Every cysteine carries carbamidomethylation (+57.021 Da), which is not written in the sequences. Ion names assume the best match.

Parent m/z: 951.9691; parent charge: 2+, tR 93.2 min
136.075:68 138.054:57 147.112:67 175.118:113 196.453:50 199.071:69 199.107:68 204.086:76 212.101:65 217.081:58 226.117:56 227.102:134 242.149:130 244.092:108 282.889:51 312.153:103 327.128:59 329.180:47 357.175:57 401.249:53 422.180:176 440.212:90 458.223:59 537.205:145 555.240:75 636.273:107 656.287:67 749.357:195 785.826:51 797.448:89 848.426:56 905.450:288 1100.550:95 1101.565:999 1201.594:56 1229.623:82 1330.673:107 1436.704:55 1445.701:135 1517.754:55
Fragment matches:
y1 175.118
b2-18 199.071
b2 217.081
int QP 226.117
int LQ 242.149
int QD 244.092
b3-18 312.153
int SLQ 329.180
int LQD 357.175
y3 422.180
b4-18 440.212
b4 458.223
y4 537.205
b5-18 555.240
y5 636.273
b6-18 656.287
y6 749.357
y7 848.426
y8 905.450
y10 1101.565
y11 1229.623
y12 1330.673
y13 1445.701
ID: ESLQDTQPVGVLVDSCR
P(correct): 99%
Also possible: n/a
Elemental formula: C78H131N23O30S
Calculated mass: 1901.9153 Da
Precursor mass error: +4.4 ppm
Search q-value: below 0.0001
Organism: Sparus aurata
Measured neutral mass: 1901.924 Da

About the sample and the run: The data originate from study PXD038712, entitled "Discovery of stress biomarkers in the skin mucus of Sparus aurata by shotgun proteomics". Sample organism: Sparus aurata. Recorded for this sample: material: skin mucus; treatment: hypoxia. Peptides were generated by digestion with trypsin. The mass spectrometer was Q Exactive.